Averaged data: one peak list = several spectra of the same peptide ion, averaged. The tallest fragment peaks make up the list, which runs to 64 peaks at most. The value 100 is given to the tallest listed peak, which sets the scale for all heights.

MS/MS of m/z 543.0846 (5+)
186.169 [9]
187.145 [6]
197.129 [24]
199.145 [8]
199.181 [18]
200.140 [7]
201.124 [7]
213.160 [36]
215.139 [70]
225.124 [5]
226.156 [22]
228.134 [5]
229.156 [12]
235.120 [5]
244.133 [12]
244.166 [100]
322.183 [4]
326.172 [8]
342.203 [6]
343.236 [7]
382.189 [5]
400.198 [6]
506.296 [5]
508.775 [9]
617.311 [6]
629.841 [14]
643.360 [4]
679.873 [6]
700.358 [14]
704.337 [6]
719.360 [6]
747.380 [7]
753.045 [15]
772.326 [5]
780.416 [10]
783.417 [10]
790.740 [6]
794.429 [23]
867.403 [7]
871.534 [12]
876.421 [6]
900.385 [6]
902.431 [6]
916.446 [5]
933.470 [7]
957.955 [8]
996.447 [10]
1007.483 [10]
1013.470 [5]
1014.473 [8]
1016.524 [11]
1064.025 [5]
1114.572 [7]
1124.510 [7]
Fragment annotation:
y2 +PK: 244.166
y3 +V: 343.236
y4 +Y: 506.296
y5 +H: 643.360
y5 2+: 322.183
y6 +H: 780.416
y8 2+ +HV: 508.775
y10 2+ +LE: 629.841
y17 3+: 700.358
y18 3+ +G: 719.360
y19 3+ +T: 753.045
y20 3+ +I: 790.740
b2 +VL: 213.160
b3 +E: 342.203
y2-H2O: 226.156
internal-IT-CO: 187.145
internal-VP: 197.129
internal-QV-CO: 200.140
internal-IT: 215.139
internal-QV: 228.134
internal-PH: 235.120
internal-HYV: 400.198
Candidates, best first:
* VLEITGPHSYEQVLEHVHHYVPK | firm, 99%
Explained intensity: 59%
From protein: Ribosomal protein uS12 methylthiotransferase RimO (rimO, P0AEI4)
Species: Escherichia coli

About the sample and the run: In terms of species, the sample is from Escherichia coli. Peptide fragmentation: HCD.